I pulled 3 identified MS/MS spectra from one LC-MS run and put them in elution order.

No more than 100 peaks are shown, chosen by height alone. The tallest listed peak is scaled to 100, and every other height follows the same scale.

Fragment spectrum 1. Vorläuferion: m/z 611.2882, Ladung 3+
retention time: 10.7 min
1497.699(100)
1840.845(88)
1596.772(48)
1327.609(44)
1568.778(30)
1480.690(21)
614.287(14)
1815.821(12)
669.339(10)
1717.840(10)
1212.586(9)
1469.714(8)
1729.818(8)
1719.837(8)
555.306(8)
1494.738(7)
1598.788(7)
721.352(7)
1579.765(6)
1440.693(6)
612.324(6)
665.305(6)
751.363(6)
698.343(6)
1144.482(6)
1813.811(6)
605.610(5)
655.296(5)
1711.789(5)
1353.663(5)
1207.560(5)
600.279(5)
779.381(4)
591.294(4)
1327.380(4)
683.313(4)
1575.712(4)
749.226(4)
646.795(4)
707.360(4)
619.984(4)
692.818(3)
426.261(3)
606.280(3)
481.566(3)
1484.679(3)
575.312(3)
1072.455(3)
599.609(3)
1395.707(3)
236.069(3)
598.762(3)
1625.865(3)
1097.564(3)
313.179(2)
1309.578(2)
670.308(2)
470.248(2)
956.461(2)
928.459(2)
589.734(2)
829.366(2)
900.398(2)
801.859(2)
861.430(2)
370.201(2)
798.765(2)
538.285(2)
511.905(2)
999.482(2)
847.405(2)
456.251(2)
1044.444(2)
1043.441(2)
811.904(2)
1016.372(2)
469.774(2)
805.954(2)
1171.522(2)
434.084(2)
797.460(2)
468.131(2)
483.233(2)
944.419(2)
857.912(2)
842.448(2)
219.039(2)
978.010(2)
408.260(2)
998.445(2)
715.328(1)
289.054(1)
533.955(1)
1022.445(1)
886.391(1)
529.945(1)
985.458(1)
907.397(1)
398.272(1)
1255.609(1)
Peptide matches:
* SPKLEGGKGDQDDLGVNC [90%]
Chemical formula: C74H122N22O30S; Calculated mass: 1830.8418 Da; Explained intensity: 45%; Observed mass: 1830.843 Da
Fragment matches: 219.039 is y2-NH3, 236.069 is y2, 408.260 is b4-H2O, 538.285 is b5-NH3, 555.306 is b5, 605.610 is precursor-NH3+++, 655.296 is b13-H2O++, 797.460 is b8, 847.405 is b17-NH3++, 1097.564 is b11, 1212.586 is b12, 1309.578 is b13-H2O, 1327.609 is b13, 1440.693 is b14, 1469.714 is a15, 1480.690 is b15-NH3, 1497.699 is b15, 1568.778 is a16, 1579.765 is b16-NH3, 1596.772 is b16

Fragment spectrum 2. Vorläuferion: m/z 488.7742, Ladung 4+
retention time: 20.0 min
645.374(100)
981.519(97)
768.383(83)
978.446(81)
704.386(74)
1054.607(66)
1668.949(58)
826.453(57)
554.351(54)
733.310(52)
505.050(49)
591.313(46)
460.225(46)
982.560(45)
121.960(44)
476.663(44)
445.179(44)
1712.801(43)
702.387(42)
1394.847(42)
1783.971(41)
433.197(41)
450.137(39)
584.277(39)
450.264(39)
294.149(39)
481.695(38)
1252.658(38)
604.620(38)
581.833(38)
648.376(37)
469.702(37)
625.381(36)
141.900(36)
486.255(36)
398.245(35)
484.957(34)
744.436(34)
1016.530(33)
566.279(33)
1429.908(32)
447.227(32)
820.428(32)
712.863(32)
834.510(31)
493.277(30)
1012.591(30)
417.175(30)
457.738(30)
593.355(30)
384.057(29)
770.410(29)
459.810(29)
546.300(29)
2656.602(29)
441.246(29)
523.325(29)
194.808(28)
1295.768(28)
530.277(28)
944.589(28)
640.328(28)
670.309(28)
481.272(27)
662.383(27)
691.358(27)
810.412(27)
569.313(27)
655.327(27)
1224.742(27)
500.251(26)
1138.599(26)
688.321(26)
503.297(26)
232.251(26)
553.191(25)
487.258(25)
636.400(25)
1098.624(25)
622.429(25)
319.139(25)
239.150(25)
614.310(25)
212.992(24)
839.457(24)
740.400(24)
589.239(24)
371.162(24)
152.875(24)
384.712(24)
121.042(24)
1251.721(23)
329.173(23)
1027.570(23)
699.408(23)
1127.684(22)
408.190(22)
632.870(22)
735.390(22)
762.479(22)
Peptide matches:
* AAFQKVVAGVAAALAHKYH [90%]
Chemical formula: C91H142N26O22; Calculated mass: 1951.0792 Da; Explained intensity: 13%; Observed mass: 1951.068 Da
Fragment matches: 319.139 is y2, 384.712 is y6++, 447.227 is y3, 546.300 is b5, 566.279 is y4-H2O, 569.313 is y11++, 645.374 is b6, 655.327 is y5, 744.436 is b7, 839.457 is y7, 981.519 is y9

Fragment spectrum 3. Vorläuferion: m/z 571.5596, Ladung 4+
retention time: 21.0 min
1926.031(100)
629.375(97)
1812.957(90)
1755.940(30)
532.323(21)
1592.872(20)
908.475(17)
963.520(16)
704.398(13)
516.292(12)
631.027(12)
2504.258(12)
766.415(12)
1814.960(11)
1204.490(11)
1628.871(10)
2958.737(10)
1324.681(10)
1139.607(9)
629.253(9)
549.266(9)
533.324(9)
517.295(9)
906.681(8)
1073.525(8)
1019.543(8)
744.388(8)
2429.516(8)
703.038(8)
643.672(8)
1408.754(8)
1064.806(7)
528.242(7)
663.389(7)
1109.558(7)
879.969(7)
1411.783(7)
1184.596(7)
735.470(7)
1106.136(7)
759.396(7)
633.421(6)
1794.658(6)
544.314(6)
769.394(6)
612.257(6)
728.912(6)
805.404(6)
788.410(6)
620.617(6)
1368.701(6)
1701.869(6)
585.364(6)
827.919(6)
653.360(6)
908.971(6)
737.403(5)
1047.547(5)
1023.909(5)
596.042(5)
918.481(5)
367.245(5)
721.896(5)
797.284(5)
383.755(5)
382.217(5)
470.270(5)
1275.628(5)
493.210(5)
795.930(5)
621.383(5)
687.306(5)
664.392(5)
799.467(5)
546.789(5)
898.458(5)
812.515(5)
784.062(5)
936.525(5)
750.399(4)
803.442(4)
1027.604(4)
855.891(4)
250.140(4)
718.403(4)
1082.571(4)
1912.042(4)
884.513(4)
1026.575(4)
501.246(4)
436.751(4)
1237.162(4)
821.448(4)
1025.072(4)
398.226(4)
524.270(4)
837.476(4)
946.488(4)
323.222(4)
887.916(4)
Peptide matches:
* PM(ox)ILGYWNVRGLTHPIRML [90%]
Chemical formula: C105H167N29O24S2; Calculated mass: 2282.2180 Da; Explained intensity: 42%; Observed mass: 2282.209 Da
Fragment matches: 367.245 is PIR internal, 532.323 is y4, 533.324 is y4 isotope, 629.375 is y5, 750.399 is b13-H2O++, 759.396 is b13++, 827.919 is b14++, 898.458 is y15-NH3++, 963.520 is y16++, 1592.872 is y13, 1755.940 is y14, 1812.957 is y15, 1926.031 is y16

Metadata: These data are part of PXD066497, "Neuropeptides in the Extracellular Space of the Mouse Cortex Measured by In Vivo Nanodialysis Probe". The sample under study is from Mus musculus. The experiment did not involve protease digestion of the sample. The data come from timsTOF Pro.